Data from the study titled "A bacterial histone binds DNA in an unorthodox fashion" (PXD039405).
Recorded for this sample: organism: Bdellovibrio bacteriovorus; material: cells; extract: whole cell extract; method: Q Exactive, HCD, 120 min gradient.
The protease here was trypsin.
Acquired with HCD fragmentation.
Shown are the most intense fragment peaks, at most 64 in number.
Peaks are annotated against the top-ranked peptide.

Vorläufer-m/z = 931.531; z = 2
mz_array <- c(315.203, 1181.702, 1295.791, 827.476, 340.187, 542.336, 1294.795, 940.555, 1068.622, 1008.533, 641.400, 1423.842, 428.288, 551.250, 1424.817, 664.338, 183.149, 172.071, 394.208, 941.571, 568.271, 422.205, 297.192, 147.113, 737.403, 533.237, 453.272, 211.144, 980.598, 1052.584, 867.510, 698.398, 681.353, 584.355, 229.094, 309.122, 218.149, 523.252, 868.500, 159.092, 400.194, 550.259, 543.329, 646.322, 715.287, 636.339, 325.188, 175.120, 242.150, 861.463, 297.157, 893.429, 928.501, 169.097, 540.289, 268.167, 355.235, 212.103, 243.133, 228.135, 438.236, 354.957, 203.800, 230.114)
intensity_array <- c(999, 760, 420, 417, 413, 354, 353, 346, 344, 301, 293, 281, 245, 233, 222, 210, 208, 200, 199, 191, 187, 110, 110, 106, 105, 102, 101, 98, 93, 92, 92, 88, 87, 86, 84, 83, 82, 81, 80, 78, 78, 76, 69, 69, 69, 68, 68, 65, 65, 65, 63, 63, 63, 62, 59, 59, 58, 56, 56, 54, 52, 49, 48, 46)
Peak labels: y3 = 315.203 | y10 = 1181.702 | y11 iso1 = 1295.791 | y7 = 827.476 | int(PLE) = 340.187 | y5 = 542.336 | y11 = 1294.795 | y8 = 940.555 | y9 = 1068.622 | y6 = 641.400 | y12 = 1423.842 | y4 = 428.288 | b6-NH3 = 551.250 | b7-NH3 = 664.338 | int(PL-CO) = 183.149 | b2 = 172.071 | b6 = 568.271 | b5-NH3 = 422.205 | y3-H2O = 297.192 | y1 = 147.113 | int(PLEI) = 453.272 | int(PL) = 211.144 | b7 = 681.353 | b3 = 229.094 | b4-NH3 = 309.122 | y2 = 218.149 | imm W = 159.092 | b6-H2O = 550.259 | int(NLP) = 325.188 | int(LQ) = 242.150 | int(PA) = 169.097 | int(GPL) = 268.167 | int(ILQ) = 355.235 | int(GGP) = 212.103 | int(LE) = 243.133 | int(NL) = 228.135
Best candidate: NGGPLEILQLWVNLPAK
Confidence: 99%
Other contenders: -
Elemental formula: C87H140N22O23; Calculated monoisotopic mass: 1861.0462 Da; Matched intensity: 74%; Bond coverage: 14 of 16; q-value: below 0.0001; From protein: Putative pirin-related protein (Bd0309, Q6MQZ2); Neutral mass: 1861.047 Da